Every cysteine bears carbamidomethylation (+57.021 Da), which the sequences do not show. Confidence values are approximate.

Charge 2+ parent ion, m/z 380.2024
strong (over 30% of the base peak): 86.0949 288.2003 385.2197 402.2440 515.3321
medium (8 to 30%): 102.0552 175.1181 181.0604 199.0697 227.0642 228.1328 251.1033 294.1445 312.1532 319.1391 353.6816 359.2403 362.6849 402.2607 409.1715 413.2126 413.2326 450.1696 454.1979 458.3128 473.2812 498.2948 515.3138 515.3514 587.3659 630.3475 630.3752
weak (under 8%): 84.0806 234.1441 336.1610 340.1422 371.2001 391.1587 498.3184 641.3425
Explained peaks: {"175.1181": "y1 +R", "288.2003": "y2 +L", "359.2403": "y3 +A", "458.3128": "y4 +V", "515.3321": "y5 +G", "630.3475": "y6 +D", "498.2948": "y5-NH3", "227.0642": "b2-H2O", "454.1979": "b5-H2O", "102.0552": "a1", "371.2001": "precursor-H2O++", "228.1328": "internal-GVA", "86.0949": "immonium L/I"}
Proposed peptides:
1. EDGVALR	almost certain
Error: -2.7 ppm
Intensity explained: 39%
Bond coverage: 6 of 6
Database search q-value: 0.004
Taxon: Homo sapiens
Order not fixed by the main ion series: none

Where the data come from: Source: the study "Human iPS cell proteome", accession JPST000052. Organism: Homo sapiens. Sample conditions: strain: 201B7 (induced pluripotent stem cell line); material: cells. Digestion of the proteins employed trypsin. Measured on TripleTOF 5600.